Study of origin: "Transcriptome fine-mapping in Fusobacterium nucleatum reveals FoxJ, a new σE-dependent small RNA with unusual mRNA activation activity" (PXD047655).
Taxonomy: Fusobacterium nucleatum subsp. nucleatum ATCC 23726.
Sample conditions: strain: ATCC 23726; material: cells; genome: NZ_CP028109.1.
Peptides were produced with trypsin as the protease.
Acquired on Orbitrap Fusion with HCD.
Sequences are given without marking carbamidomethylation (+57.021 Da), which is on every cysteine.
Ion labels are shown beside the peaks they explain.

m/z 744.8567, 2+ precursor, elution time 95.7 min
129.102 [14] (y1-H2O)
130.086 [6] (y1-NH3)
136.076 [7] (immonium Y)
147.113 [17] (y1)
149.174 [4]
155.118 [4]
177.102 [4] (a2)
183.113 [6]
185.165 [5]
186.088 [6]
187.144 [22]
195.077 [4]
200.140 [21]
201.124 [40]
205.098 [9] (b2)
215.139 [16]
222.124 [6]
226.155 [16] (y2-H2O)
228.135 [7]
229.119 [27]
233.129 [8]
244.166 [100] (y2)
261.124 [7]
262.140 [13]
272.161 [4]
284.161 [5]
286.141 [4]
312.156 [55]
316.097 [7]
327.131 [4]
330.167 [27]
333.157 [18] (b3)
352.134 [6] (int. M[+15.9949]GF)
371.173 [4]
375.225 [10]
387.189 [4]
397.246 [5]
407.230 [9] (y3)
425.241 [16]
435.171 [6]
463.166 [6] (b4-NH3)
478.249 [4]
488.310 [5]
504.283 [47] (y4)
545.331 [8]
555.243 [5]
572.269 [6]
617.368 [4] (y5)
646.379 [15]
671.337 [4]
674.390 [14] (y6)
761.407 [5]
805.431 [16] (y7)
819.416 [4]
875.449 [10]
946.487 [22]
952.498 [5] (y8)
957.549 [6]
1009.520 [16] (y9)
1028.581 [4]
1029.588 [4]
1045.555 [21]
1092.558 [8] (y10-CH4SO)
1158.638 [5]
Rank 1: FGQM[+15.9949]GFMGLPYPK
P(correct): 99%
Elemental formula: C70H101N15O17S2; Organism: Fusobacterium nucleatum; Measured neutral mass: 1487.699 Da; Order not shown by the fragments: F1-G2